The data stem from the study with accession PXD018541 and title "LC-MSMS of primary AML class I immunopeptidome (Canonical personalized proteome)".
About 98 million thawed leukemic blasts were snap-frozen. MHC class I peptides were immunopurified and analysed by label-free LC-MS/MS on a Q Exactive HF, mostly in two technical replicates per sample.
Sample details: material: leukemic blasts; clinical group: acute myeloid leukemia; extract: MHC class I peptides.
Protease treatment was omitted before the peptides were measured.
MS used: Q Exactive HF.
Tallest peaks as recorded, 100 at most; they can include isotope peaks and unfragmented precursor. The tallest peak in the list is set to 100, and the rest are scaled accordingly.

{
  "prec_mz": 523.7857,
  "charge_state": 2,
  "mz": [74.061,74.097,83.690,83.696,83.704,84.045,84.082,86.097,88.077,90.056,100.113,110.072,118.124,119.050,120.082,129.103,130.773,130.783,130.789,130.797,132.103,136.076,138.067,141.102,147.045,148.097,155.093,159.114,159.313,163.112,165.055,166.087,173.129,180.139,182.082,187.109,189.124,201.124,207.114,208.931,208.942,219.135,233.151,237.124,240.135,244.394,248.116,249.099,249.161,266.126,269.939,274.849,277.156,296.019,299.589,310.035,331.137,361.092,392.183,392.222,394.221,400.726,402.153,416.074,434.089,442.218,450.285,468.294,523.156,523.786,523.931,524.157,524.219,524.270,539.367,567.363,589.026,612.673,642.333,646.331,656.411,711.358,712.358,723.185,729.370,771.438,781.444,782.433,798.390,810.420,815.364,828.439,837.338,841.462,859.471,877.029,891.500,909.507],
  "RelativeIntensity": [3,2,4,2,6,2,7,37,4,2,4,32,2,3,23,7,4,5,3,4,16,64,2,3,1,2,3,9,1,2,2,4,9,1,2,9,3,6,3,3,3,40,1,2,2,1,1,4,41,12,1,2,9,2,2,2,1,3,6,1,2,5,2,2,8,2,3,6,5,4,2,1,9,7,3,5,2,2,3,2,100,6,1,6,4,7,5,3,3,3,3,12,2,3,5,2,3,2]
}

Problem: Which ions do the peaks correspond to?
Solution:
y1 +L: 132.103
y2 +S: 219.135
y7: 781.444
y8 +Q: 909.507
b2 +HQ: 266.126
b3 +K: 394.221
b5 +TF: 642.333
b6 +S: 729.370
b7 +V: 828.439
y2-H2O: 201.124
y8-H2O: 891.500
b2-H2O: 248.116
b2-NH3: 249.099
b6-H2O: 711.358
precursor++: 523.786
immonium T: 74.061
immonium Q-NH3: 84.045
immonium K-NH3: 84.082
immonium L/I: 86.097
immonium H: 110.072
immonium F: 120.082
b6-H2O isotope: 712.358

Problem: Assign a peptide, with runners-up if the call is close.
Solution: HQKTFSVSL, 99%

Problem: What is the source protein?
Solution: Exocyst complex component 6 (EXOC6, Q8TAG9), residues 224 to 232.

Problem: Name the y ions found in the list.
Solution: y1, y2, y7 and y8.

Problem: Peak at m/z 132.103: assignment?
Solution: m/z 132.103 is due to y1, that is, the last residue (L), charge 1+.